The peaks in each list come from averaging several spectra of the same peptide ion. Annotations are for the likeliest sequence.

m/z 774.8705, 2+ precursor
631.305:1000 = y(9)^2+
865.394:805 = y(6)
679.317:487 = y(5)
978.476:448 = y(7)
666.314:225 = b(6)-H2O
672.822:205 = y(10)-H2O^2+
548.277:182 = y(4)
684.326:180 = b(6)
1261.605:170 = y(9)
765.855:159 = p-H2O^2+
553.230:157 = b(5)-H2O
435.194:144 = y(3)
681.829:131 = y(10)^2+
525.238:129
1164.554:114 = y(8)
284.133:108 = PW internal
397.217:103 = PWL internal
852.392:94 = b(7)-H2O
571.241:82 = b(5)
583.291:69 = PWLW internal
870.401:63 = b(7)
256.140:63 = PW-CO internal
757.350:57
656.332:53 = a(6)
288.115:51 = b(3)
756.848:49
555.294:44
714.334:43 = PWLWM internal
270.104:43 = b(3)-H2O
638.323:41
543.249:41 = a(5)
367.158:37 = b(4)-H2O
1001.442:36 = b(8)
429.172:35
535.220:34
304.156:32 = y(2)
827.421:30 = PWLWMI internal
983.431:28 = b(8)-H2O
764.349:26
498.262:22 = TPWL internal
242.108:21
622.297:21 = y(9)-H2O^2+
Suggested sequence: EGTPWLWMIMER (very high)
PTMs: none | Chemical formula: C71H105N17O18S2 | Calculated monoisotopic mass: 1547.7265 Da | Cleavages seen: 9 of 11

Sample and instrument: Sampled organism(s): Zea mays. Frag. method: CID.